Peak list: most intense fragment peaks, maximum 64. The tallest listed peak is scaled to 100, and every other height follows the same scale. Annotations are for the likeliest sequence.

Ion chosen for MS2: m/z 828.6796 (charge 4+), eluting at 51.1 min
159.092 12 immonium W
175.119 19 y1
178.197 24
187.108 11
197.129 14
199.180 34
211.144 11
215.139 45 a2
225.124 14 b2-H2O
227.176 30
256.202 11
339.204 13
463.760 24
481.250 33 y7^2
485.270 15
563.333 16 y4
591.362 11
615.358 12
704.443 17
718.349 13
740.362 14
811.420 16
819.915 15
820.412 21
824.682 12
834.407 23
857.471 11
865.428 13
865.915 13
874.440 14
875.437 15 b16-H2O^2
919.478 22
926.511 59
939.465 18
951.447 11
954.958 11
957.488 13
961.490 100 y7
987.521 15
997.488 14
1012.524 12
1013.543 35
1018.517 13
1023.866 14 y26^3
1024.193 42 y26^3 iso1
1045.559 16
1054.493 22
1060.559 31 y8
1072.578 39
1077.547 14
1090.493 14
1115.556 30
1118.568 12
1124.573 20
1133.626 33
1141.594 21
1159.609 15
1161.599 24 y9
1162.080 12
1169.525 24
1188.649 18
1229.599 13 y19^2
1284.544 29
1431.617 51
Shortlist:
- ELGSGLALIHHNTHLC[Propionamide]FVHTVPWDQLFR (30%)
Measured neutral mass: 3310.689 Da

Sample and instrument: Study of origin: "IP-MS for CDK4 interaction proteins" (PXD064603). The sample analysed here came from Homo sapiens. Sample details: strain: HEK-293T; material: cells; genotype: Flag-CDK4 overexpression; treatment: anti-Flag immunoprecipitation; time: 48 h after transfection; extract: Flag M2-agarose pull-down, SDS-PAGE. Protein cleavage by trypsin. Mass spectrometer Orbitrap Fusion Lumos, fragmentation HCD.